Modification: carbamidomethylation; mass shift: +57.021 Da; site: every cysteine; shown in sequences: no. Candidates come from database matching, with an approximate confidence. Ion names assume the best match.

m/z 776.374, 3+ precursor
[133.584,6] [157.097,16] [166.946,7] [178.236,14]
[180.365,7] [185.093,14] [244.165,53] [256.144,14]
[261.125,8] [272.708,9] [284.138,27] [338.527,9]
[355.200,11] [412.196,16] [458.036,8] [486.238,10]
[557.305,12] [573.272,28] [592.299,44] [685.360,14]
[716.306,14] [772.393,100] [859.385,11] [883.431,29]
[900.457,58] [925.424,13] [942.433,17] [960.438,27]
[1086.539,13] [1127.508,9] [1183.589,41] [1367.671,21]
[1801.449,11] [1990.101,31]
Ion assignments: 244.165 is y2, 557.305 is y5, 685.360 is y6, 772.393 is y7, 900.457 is y8, 1086.539 is y9, 1183.589 is y10, 592.299 is y10^2, 1367.671 is y12, 185.093 is b2, 573.272 is b5, 859.385 is b8, 960.438 is b9, 355.200 is y3-17, 883.431 is y8-17, 942.433 is b9-18, 1127.508 is b11-17, 157.097 is a2, 256.144 is int PW-28, 261.125 is int PY, 284.138 is int PW, 412.196 is int PWQ, 486.238 is int PPYQ
Ranked matches:
#1 SPPYQSQATPSPWQSQGQQPK [0.99]
Modified residues: none
Formula: C102H151N29O34
Calculated mass: 2326.0978 Da
Explained intensity: 82%
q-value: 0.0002
Organism: Trichoplusia ni
Observed mass: 2326.100 Da

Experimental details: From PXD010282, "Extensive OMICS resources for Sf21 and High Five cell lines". The study's record names Spodoptera frugiperda and Trichoplusia ni. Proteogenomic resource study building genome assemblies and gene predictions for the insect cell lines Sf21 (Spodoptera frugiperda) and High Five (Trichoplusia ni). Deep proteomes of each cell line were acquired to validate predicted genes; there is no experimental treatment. Recorded for this sample: strain: High Five; material: cells; extract: tryptic peptides, high pH reversed-phase prefractionated; method: MaxQuant Andromeda peak list, HCD FTMS. The proteins had been digested by trypsin. The peak lists were processed by MaxQuant, which moves fragments of known charge to their 1+ m/z.